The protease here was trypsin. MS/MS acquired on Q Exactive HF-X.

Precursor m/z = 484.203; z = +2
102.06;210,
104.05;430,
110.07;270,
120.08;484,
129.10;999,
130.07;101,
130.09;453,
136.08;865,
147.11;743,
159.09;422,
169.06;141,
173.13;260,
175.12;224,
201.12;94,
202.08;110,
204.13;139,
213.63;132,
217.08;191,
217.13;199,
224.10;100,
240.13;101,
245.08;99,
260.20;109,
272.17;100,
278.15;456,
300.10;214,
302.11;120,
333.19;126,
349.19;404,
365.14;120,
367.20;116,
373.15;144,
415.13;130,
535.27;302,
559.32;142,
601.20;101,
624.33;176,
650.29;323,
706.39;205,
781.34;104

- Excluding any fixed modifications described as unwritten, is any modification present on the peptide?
  No modifications to list.

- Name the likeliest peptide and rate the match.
  1) EGMDWAMK | near certain

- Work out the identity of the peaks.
  102.06: a1
104.05: M immonium
129.10: y1-H2O
130.09: y1-NH3
147.11: y1
159.09: W immonium
169.06: b2-H2O
278.15: y2
300.10: b3-H2O
302.11: internal DW
349.19: y3
373.15: internal DWA
415.13: b4-H2O
535.27: y4
601.20: b5-H2O
650.29: y5
781.34: y6